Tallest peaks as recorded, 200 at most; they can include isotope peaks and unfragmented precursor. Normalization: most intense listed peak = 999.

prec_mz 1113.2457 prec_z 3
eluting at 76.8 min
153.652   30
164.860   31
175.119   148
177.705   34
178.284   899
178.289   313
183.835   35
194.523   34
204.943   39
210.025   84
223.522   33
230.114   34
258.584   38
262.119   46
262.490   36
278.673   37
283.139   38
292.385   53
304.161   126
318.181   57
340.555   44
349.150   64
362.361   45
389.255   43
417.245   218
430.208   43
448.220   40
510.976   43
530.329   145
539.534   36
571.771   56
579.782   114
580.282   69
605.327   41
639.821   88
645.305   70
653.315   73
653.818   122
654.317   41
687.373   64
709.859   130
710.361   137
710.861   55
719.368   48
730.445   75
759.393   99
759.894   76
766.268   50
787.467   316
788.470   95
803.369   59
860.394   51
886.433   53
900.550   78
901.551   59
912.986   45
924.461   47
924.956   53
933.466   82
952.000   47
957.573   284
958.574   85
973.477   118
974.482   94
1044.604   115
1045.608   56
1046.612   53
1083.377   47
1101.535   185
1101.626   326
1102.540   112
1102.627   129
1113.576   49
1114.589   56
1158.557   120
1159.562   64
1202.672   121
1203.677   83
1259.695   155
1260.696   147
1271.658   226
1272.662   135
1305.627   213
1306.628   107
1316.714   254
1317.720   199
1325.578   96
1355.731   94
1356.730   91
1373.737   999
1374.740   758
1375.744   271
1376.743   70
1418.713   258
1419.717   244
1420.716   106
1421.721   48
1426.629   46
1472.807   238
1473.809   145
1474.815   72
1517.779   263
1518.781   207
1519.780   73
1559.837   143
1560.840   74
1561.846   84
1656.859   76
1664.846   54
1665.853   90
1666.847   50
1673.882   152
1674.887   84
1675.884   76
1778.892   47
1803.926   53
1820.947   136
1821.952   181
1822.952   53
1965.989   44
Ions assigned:
ion	m/z
y(1) +R	175.12
y(2) +E	304.16
y(3) +L	417.25
y(4) +L	530.33
y(6) +SL	730.45
y(7) +G	787.47
y(8) +L	900.55
y(9) +G	957.57
y(10) +S	1044.60
y(11) +G	1101.63
y(12) +T	1202.67
y(13) +G	1259.70
y(14) +G	1316.71
y(15) +G	1373.74
y(15) 2+	687.37
y(16) +V	1472.81
y(17) +S	1559.84
y(18) +N	1673.88
y(19) +F	1820.95
b(7)	803.37
b(8) +G	860.39
b(9) +L	973.48
b(10) +Q	1101.54
b(11) +G	1158.56
b(11) 2+	579.78
b(12) +F	1305.63
b(12) 2+	653.32
b(13) +L	1418.71
b(13) 2+	709.86
b(14) +V	1517.78
b(14) 2+	759.39
b(15) +F	1664.85
b(16) +N	1778.89
b(17) 2+ +S	933.47
y(15)-H2O	1355.73
y(18)-NH3	1656.86
y(19)-NH3	1803.93
y(20)-NH3 2+	952.00
b(17)-H2O 2+	924.46
internal FN	262.12
internal GFL	318.18
internal FNS	349.15
internal VFNS	448.22
b(11) 2+ 13C	580.28
b(13) 2+ 13C	710.36
b(13) 2+ 13C2	710.86
b(14) 2+ 13C	759.89
y(7) 13C	788.47
y(8) 13C	901.55
b(17)-H2O 2+ 13C	924.96
y(9) 13C	958.57
b(9) 13C	974.48
y(10) 13C	1045.61
y(10) 13C2	1046.61
b(10) 13C	1102.54
y(11) 13C	1102.63
b(11) 13C	1159.56
y(12) 13C	1203.68
y(13) 13C	1260.70
b(12) 13C	1306.63
y(14) 13C	1317.72
y(15)-H2O 13C	1356.73
y(15) 13C	1374.74
y(15) 13C2	1375.74
y(15) 13C3	1376.74
b(13) 13C	1419.72
b(13) 13C2	1420.72
b(13) 13C3	1421.72
y(16) 13C	1473.81
y(16) 13C2	1474.82
b(14) 13C	1518.78
b(14) 13C2	1519.78
y(17) 13C	1560.84
y(17) 13C2	1561.85
b(15) 13C	1665.85
b(15) 13C2	1666.85
y(18) 13C	1674.89
y(18) 13C2	1675.88
y(19) 13C	1821.95
y(19) 13C2	1822.95
Best match: KLADNC[Carbamidomethyl]TGLQGFLVFNSVGGGTGSGLGSLLLER (very strong, 99%)
Chemical formula: C145H237N41O47S; Monoisotopic mass: 3336.7136 Da; Intensity explained: 77%; Cleavages seen: 25 of 32; Source protein: Tubulin alpha chain (TTHERM_00558620, I7M9N6); Residues: 124-156; Stretches of unproven order: K1-T7, S28-L29

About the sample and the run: Experimental condition: run type: fraction series; organism: Tetrahymena; material: purified outer dynein arm-Q22MS1 complex; treatment: crosslinked with BS3; fraction: SEC fraction 6. The peptides come from proteins digested with trypsin. Note that the instrument was Orbitrap Fusion Lumos.